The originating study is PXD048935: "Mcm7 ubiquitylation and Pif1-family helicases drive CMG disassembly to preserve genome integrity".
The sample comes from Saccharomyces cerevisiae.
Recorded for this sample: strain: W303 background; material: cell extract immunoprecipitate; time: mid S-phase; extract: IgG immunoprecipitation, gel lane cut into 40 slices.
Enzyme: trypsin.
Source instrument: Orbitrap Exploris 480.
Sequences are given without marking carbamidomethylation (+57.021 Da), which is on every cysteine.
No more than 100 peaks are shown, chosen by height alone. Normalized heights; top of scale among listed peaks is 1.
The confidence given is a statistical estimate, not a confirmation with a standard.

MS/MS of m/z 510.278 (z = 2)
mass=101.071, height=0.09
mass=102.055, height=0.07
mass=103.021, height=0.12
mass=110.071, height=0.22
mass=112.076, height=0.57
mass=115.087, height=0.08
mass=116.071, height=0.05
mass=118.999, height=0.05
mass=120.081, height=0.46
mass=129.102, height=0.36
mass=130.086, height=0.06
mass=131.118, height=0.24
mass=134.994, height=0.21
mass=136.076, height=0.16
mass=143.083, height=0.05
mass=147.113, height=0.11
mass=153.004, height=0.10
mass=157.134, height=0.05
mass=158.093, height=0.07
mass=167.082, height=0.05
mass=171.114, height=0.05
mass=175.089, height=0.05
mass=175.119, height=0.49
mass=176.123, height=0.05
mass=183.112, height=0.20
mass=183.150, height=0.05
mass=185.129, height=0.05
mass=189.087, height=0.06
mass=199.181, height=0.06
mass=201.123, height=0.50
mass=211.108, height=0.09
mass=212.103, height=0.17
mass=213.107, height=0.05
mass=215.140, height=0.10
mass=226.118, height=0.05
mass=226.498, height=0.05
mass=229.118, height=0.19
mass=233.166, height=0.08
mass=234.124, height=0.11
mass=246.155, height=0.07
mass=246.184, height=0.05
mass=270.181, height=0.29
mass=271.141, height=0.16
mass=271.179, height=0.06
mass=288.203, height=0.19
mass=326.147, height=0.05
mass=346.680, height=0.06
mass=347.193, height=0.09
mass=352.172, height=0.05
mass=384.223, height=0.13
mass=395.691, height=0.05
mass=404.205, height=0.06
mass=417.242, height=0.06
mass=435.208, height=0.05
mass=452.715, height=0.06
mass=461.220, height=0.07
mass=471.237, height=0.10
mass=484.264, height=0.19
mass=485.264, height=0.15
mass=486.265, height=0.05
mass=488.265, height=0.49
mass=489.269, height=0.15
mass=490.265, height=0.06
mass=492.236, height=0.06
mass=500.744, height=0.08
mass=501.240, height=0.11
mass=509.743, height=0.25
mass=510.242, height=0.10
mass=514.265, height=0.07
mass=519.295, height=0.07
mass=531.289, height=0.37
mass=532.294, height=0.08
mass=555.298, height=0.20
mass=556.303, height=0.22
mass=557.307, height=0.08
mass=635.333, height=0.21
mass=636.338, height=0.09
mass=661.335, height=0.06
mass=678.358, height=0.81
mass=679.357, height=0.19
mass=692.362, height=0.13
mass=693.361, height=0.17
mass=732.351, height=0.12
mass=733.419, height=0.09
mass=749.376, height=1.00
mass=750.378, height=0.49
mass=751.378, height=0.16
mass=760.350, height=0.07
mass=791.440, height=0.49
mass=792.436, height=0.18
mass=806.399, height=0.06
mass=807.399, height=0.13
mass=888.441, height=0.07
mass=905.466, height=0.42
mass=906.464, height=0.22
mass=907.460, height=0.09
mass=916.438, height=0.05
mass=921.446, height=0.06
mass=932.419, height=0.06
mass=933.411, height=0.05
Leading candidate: EVIFNEIR, confident
PTMs: none
Chemical formula: C46H74N12O14
Calculated monoisotopic mass: 1018.5447 Da
Matched intensity: 30%
Bonds covered: 6 of 7
Source protein: mRNA-binding protein PUF3 (PUF3, Q07807)
Residues: 569-576
Taxon: Saccharomyces cerevisiae
Residues the ladder does not order: E1-V2
Annotated peaks:
a1+ 102.06
imm. F 120.08
y1-NH3+ 158.09
y1+ 175.12
y1+ 13C 176.12
a2+ 201.12
b2-H2O+ 211.11
b2+ 229.12
y2-NH3+ 271.18
y2+ 288.20
y3+ 417.24
y4-NH3+ 514.27
y4+ 531.29
y4+ 13C 532.29
y5-NH3+ 661.34
y5+ 678.36
y5+ 13C 679.36
b6+ 732.35
y6+ 791.44
y6+ 13C 792.44